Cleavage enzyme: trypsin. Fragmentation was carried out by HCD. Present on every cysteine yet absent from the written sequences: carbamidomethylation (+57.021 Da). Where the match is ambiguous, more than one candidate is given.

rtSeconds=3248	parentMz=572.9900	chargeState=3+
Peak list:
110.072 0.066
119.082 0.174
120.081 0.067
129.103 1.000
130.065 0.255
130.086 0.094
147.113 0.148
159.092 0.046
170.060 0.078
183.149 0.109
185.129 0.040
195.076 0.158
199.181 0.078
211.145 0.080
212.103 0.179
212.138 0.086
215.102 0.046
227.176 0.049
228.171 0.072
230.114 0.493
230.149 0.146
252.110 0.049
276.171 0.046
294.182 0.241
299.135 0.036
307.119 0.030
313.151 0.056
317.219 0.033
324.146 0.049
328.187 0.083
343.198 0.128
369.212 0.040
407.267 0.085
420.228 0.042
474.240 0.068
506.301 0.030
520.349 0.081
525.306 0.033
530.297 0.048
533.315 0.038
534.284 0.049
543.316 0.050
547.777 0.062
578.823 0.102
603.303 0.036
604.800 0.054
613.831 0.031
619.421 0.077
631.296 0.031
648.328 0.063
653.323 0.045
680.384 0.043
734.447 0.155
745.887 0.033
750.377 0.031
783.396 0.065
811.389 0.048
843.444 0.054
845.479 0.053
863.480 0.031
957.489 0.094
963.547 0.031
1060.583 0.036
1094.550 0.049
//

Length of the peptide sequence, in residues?
It contains 15 residues.

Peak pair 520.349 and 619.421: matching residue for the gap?
Subtraction gives 99.072, which matches the residue mass of valine (V) (99.068).

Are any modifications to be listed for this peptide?
No, there is none to report.

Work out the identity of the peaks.
y1 +K (147.113), y2 +F (294.182), y3 +I (407.267), y4 +L (520.349), y5 +V (619.421), y6 +D (734.447), y8 +TQ (963.547), b2 +TQ (230.114), b3 +I (343.198), b5 +LS (543.316), y1-H2O (129.103), y1-NH3 (130.086), y2-H2O (276.171), y7-NH3 (845.479), y9-H2O++ (530.297), y10-H2O++ (578.823), b2-H2O (212.103), b5-H2O (525.306), internal SPN (299.135), internal PNT (313.151), internal DVL (328.187), imm. F (120.081)

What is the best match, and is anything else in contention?
TQILSPNTQDVLIFK (99%)

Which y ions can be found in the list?
y1, y2, y3, y4, y5, y6 and y8.